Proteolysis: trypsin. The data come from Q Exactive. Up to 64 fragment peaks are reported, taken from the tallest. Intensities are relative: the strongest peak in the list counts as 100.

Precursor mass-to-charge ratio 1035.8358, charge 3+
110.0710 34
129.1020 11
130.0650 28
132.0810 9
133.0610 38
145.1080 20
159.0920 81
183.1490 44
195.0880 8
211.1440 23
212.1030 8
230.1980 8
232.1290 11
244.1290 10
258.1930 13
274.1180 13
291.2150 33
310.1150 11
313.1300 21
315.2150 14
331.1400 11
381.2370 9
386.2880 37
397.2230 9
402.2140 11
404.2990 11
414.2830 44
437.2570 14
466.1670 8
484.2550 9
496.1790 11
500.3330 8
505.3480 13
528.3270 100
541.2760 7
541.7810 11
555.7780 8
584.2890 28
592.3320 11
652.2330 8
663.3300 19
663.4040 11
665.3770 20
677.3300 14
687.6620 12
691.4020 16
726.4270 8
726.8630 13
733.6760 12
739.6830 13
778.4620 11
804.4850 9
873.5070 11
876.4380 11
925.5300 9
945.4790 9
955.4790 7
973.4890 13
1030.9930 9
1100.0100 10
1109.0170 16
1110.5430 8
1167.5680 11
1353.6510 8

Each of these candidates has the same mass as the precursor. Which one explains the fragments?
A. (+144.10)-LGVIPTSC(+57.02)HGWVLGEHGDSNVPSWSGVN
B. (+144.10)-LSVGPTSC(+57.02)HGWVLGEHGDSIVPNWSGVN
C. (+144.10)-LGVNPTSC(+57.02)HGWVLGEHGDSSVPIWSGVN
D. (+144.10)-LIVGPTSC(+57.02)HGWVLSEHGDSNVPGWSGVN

(+144.10)-LGVNPTSC(+57.02)HGWVLGEHGDSSVPIWSGVN, option C. The matched b and y ions number 5 for A, 3 for B, 17 for C and 3 for D.

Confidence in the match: firm
Marked peaks:
imm. H 110.07
y1 133.06
tag ion 145.11
imm. W 159.09
int. PI-CO 183.15
int. HG 195.09
int. PI 211.14
int. NP 212.10
a1 230.20
y2 232.13
int. SGV 244.13
b1 258.19
int. WS 274.12
int. HGD 310.12
int. WSG-H2O 313.13
b2 315.22
int. WSG 331.14
a3 386.29
int. PIW 397.22
b3 414.28
int. PIWS 484.26
a4 500.33
b4 528.33
int. PIWSG 541.28
b9 2+ 555.78
b10 2+ 584.29
b11 2+ 677.33
b6 726.43
b12 2+ 726.86
b15 2+ 876.44
b8-H2O 955.48
b8 973.49
b18 2+ 1030.99
b20-H2O 2+ 1109.02
b9 1110.54
b10 1167.57
b11 1353.65